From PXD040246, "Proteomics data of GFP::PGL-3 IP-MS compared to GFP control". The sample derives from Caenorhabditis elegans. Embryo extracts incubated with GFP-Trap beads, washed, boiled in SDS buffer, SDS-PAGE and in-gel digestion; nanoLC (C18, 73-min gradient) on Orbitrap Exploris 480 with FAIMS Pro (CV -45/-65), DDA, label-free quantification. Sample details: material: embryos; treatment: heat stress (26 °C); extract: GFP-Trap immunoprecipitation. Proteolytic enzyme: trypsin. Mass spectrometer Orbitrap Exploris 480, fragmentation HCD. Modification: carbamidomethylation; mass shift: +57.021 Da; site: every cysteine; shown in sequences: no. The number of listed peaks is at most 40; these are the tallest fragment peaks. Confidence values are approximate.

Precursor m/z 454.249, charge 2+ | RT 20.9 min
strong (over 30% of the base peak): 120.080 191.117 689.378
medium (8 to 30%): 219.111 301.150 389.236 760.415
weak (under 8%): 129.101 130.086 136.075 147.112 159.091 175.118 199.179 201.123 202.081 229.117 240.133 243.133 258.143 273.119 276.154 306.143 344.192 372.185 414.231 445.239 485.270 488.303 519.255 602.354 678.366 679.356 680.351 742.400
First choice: FASNVIEK (confidence 99%)
Chemical formula: C41H66N10O13
Calculated mass: 906.4811 Da
Bond coverage: 7 of 7
Protein's organism: Caenorhabditis elegans
Precursor neutral mass: 906.483 Da
Matched peaks: 120.080 Imm-F | 689.378 y6 | 191.117 a2 | 760.415 y7 | 219.111 b2 | 301.150 internal SNV | 389.236 y3 | 276.154 y2 | 147.112 y1 | 372.185 internal ASNV | 258.143 y2-H2O | 202.081 internal SN | 129.101 y1-H2O | 742.400 y7-H2O | 130.086 y1-NH3 | 414.231 internal SNVI | 488.303 y4 | 519.255 b5 | 445.239 precursor-H2O^2 | 306.143 b3 | 273.119 internal ASN | 243.133 internal IE